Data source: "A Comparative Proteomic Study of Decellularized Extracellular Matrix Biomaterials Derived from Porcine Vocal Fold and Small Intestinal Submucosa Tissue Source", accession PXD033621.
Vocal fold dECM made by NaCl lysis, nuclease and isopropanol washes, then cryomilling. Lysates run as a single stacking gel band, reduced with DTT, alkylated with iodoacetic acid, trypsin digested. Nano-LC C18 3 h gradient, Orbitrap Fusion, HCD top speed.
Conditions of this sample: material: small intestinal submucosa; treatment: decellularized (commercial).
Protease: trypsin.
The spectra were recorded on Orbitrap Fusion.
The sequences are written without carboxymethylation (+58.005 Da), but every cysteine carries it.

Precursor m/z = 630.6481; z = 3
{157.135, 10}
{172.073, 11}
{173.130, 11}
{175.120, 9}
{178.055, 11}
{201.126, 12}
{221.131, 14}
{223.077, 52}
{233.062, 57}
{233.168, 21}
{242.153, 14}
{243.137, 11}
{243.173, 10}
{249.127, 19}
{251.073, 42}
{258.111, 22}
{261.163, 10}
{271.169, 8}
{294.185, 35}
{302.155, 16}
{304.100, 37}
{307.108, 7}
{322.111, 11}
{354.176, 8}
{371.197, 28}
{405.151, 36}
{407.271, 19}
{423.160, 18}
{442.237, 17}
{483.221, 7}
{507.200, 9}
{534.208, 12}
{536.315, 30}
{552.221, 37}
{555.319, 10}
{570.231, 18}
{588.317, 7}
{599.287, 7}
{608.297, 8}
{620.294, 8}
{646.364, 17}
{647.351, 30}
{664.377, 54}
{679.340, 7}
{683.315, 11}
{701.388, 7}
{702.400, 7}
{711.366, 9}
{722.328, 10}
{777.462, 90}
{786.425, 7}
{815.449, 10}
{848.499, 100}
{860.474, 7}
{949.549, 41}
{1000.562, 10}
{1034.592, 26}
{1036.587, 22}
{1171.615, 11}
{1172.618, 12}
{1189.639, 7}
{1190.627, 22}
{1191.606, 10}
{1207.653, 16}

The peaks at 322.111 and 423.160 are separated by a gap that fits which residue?
They sit 101.049 apart, and that matches threonine (T) (residue mass 101.048).

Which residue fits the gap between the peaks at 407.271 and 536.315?
Measured gap 129.044 versus residue mass 129.043: a match to glutamate (E).

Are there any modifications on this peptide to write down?
Yes, as follows: oxidation on M1.

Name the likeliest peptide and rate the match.
* M[Oxidation]SSTFIGNSTAIQELFK: 0.99

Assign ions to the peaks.
int. GN at 172.073, int. TF-CO at 221.131, int. FI-CO at 233.168, int. IQ at 242.153, int. EL at 243.137, int. TF at 249.127, b3-CH4SO at 258.111, int. FI at 261.163, y2 at 294.185, b3-H2O at 304.100, b3 at 322.111, int. IQE at 371.197, b4-H2O at 405.151, y3 at 407.271, b4 at 423.160, int. AIQE at 442.237, y4 at 536.315, b5-H2O at 552.221, b5 at 570.231, y5-H2O at 646.364, y5-NH3 at 647.351, y5 at 664.377, b6 at 683.315, b7-H2O at 722.328, y6 at 777.462, y7 at 848.499, y8 at 949.549, y9 at 1036.587, y11-H2O at 1189.639, y11-NH3 at 1190.627, y11 at 1207.653

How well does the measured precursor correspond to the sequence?
Calc. m/z 630.6486, error -0.8 ppm.